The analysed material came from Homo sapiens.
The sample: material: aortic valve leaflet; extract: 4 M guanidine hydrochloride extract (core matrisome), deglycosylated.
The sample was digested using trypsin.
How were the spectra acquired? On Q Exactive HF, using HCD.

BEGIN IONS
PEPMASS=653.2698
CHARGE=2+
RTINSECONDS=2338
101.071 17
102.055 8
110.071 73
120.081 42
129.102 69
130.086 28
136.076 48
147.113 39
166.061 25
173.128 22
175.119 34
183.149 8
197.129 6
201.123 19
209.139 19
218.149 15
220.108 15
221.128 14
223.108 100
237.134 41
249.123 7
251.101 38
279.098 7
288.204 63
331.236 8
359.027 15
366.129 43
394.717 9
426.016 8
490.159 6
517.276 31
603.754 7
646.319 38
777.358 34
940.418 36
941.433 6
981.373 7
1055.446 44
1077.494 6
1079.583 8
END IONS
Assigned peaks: y1 = 175.12, y2 = 288.20, y5 = 517.28, y6 = 646.32, y7 = 777.36, y8 = 940.42, y9 = 1055.45, b2 = 251.10, b3 = 366.13, a2 = 223.11, internal YD = 279.10, imm E = 102.06, imm Y = 136.08
Putative peptide: SYDYMEGGDIR
How sure: probable, 90%
Mods: none; Molecular formula: C55H80N14O21S; Error: -7.1 ppm; Matched intensity: 49%; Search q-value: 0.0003; Source protein: Fibroblast growth factor 7 (FGF7, P21781); Residues: 55-65; Taxon: Homo sapiens